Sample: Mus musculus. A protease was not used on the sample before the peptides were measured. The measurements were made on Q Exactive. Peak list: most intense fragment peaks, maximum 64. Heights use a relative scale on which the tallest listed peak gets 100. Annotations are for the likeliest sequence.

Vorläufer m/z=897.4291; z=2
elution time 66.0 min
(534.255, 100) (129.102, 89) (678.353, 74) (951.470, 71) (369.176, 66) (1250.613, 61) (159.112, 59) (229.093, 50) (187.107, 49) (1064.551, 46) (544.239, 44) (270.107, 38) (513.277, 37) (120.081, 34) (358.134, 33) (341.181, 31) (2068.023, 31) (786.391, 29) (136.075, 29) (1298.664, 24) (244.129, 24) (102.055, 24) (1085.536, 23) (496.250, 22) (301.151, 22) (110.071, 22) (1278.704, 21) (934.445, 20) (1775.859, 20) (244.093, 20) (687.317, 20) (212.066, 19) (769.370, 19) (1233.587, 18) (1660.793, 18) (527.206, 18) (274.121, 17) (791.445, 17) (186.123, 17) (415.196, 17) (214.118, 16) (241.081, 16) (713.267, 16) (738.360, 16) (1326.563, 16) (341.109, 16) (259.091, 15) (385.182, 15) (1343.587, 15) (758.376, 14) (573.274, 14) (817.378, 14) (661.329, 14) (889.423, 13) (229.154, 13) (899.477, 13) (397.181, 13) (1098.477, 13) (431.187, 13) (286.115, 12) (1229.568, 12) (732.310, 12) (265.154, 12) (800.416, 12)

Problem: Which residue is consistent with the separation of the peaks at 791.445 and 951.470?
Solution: Gap: 160.025 | Match: cysteine (C) with carbamidomethylation | Residue mass: 160.031

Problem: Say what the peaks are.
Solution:
y6	678.353
y8	951.470
y11	1250.613
a2	159.112
b2	187.107
y9	1064.551
b5	544.239
imm. F	120.081
internal-NNE	358.134
imm. E	102.055
b3	301.151
y8-NH3	934.445
y11-NH3	1233.587
b5-NH3	527.206
y7	791.445
b4	415.196
b7-NH3	713.267
y13-H2O 2+	738.360
internal-GNNV	385.182
y6-NH3	661.329
b4-H2O	397.181
b10-H2O	1098.477
internal-GNN	286.115
y2	265.154

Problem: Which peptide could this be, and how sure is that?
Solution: SVNNEGEIC[Carbamidomethyl]IKGNNVF, probability 0.99

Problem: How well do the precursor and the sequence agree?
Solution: theoretical_mz=897.4280; error=+1.3 ppm.

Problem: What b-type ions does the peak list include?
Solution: b2, b3, b4 and b5.

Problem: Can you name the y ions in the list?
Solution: y2, y6, y7, y8, y9 and y11.

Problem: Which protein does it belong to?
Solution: Long-chain-fatty-acid--CoA ligase 5 (Acsl5, Q8JZR0), residues 486 to 501.